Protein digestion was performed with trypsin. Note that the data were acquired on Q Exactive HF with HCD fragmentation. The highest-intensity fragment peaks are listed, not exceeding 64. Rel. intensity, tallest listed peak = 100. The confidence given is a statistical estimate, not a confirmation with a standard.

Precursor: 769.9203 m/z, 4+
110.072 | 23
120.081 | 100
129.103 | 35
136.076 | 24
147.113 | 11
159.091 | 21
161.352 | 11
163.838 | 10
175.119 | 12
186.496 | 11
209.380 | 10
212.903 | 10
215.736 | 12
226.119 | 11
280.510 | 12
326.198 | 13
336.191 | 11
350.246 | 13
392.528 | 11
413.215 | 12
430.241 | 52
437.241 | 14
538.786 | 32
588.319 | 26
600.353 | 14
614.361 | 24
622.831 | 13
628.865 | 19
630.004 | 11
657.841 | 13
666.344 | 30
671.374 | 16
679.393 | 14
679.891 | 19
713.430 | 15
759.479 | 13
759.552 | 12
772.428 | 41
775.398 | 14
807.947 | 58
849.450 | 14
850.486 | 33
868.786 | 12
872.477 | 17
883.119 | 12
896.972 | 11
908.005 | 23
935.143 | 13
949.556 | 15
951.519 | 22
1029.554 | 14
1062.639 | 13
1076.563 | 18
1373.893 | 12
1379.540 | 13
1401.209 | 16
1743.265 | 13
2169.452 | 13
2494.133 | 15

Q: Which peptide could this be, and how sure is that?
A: LNHHLSGLFGVSSLAWTGHLVHVAIPASR
Chance of being right: 0.99

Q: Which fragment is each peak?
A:
110.072: immonium H
120.081: immonium F
159.091: immonium W
175.119: y1
413.215: y4-17
430.241: y4
538.786: b10(2+)
588.319: b11(2+)
600.353: y11(2+)
614.361: y6
622.831: b12-18(2+)
628.865: y12(2+)
666.344: b13-18(2+)
679.393: y13(2+)
679.891: y13(2+) iso1
713.430: y7
772.428: y14(2+)
807.947: y15(2+)
850.486: y8
872.477: b8
908.005: y17(2+)
949.556: y9
951.519: y18(2+)
1062.639: y10
1076.563: b10